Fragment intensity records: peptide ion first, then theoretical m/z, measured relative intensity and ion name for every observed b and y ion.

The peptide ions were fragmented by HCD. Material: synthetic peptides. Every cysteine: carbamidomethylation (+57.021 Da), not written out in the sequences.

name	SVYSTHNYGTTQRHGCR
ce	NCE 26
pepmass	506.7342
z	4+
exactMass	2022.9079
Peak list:
  187.108 [8] b2
  496.229 [4] y12+++
  529.911 [5] y13+++
  536.757 [2] y9++
  558.922 [11] y14+++
  613.276 [100] y15+++
  618.289 [2] y10++
  646.299 [1] y16+++
  675.310 [4] b6
  743.839 [2] y12++
  794.363 [2] y13++

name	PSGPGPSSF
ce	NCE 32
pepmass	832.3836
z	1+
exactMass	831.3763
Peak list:
  185.092 [11] b2
  242.114 [11] b3
  253.118 [5] y2
  339.166 [11] b4
  396.188 [25] b5
  437.203 [48] y4
  494.225 [18] y5
  580.273 [7] b7
  591.277 [100] y6
  648.299 [71] y7
  667.305 [4] b8
  735.331 [11] y8

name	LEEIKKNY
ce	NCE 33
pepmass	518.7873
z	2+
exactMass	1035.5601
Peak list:
  182.081 [19] y1
  243.134 [100] b2
  296.124 [11] y2
  307.181 [2] b5++
  333.203 [4] y5++
  371.229 [7] b6++
  372.177 [46] b3
  397.724 [15] y6++
  424.219 [44] y3
  428.250 [10] b7++
  462.245 [41] y7++
  485.261 [5] b4
  552.314 [48] y4
  613.356 [18] b5
  665.398 [33] y5
  741.451 [8] b6
  794.441 [76] y6
  855.493 [6] b7
  923.483 [36] y7

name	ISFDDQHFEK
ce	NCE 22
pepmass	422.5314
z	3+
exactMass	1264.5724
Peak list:
  147.113 [3] y1
  201.123 [8] b2
  276.155 [2] y2
  344.674 [2] y5++
  402.188 [3] y6++
  459.701 [9] y7++
  533.235 [48] y8++
  560.283 [3] y4
  576.751 [100] y9++
  688.341 [2] y5
  803.368 [5] y6
  918.395 [12] y7

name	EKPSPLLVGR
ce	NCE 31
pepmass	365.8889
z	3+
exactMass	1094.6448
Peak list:
  166.108 [3] y3++
  175.119 [54] y1
  232.140 [33] y2
  258.145 [6] b2
  270.145 [6] b5++
  331.209 [76] y3
  355.198 [16] b3
  371.235 [4] y7++
  442.230 [11] b4
  444.293 [100] y4
  539.282 [6] b5
  557.377 [12] y5
  652.366 [7] b6
  654.430 [4] y6

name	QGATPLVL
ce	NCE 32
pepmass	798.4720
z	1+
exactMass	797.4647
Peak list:
  186.087 [14] b2
  231.170 [37] y2
  257.124 [29] b3
  344.254 [5] y3
  358.172 [43] b4
  441.307 [100] y4
  455.225 [5] b5
  542.355 [11] y5
  568.309 [15] b6
  667.377 [17] b7

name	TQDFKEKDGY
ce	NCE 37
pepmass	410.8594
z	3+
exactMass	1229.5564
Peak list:
  182.081 [100] y1
  230.114 [32] b2
  239.103 [41] y2
  345.140 [25] b3
  354.130 [7] y3
  370.185 [26] y6++
  375.177 [1] b6++
  443.719 [25] y7++
  482.225 [72] y4
  492.209 [5] b4
  525.249 [3] b9++
  565.262 [14] y9++
  611.267 [61] y5
  739.362 [43] y6
  886.430 [6] y7
  1001.457 [2] y8

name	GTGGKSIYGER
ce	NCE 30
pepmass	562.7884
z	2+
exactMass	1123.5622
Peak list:
  159.076 [9] b2
  175.119 [17] y1
  273.119 [5] b4
  361.183 [13] y3
  401.214 [8] b5
  426.732 [13] y7++
  455.243 [15] y8++
  483.754 [68] y9++
  488.246 [6] b6
  524.246 [33] y4
  534.278 [29] y10++
  601.330 [5] b7
  637.330 [26] y5
  724.362 [100] y6
  764.394 [6] b8
  852.457 [10] y7
  909.479 [9] y8
  950.458 [5] b10
  966.500 [27] y9

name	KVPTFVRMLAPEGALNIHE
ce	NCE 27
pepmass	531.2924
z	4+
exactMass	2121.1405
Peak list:
  148.060 [13] y1
  228.171 [7] b2
  285.119 [18] y2
  313.169 [14] y5++
  348.687 [3] y6++
  377.198 [5] y7++
  398.203 [7] y3
  414.246 [2] b11+++
  414.758 [1] b7++
  457.260 [3] b12+++
  476.267 [3] b13+++
  480.278 [3] b8++
  490.246 [20] y9++
  512.246 [31] y4
  536.820 [11] b9++
  572.339 [100] b10++
  573.340 [20] b5
  620.865 [3] b11++
  625.330 [31] y5
  632.333 [3] y17+++
  665.356 [2] y18+++
  685.387 [11] b12++
  696.367 [6] y6
  713.897 [27] b13++
  749.416 [21] b14++
  753.389 [23] y7
  805.958 [1] b15++
  882.432 [4] y8

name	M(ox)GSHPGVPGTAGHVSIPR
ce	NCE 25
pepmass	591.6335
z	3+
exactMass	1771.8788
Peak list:
  175.119 [18] y1
  272.172 [7] y2
  354.711 [25] y6++
  383.222 [11] y7++
  418.741 [11] y8++
  429.155 [36] b4
  472.288 [57] y4
  546.301 [64] y11++
  571.356 [50] y5
  601.772 [71] b13++
  651.306 [21] b14++
  672.873 [100] y14++
  682.298 [18] b7
  741.402 [21] y15++
  1008.457 [14] b11
  1065.478 [18] b12